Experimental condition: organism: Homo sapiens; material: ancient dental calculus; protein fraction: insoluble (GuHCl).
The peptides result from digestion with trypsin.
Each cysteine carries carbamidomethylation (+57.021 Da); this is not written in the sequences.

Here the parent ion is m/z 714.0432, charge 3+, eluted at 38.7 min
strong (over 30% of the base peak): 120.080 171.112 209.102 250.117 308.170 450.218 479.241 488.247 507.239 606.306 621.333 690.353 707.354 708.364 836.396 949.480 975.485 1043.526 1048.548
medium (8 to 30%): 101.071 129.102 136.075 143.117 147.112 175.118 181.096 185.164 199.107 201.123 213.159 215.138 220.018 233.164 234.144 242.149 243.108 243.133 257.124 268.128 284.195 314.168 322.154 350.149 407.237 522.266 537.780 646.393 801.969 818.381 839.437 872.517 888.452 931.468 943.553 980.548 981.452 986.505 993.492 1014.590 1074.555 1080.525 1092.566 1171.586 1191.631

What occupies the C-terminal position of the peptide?
Residue: lysine (K).

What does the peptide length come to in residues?
The peptide is 21 residues long.

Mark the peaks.
147.112 (y1), 234.144 (y2), 450.218 (y4), 507.239 (y5), 606.306 (y6), 707.354 (y7), 836.396 (y8), 949.480 (y9), 1048.548 (y10), 209.102 (b2), 308.170 (b3), 407.237 (b4), 522.266 (b5), 621.333 (b6), 708.364 (b7), 993.492 (b10), 1092.566 (b11), 1191.631 (b12), 129.102 (y1-H2O), 818.381 (y8-H2O), 931.468 (y9-H2O), 690.353 (b7-H2O), 888.452 (b9-H2O), 975.485 (b10-H2O), 488.247 (b10-H2O++), 1074.555 (b11-H2O), 537.780 (b11-H2O++), 171.112 (internal PT-CO), 181.096 (internal PT-H2O), 185.164 (internal VI-CO), 199.107 (internal PT), 201.123 (internal TV), 213.159 (internal VI), 215.138 (internal IE-CO), 243.133 (internal IE), 314.168 (internal VVD)

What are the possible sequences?
AHVVDVSPTSVVIETVGSESK [high, 99%]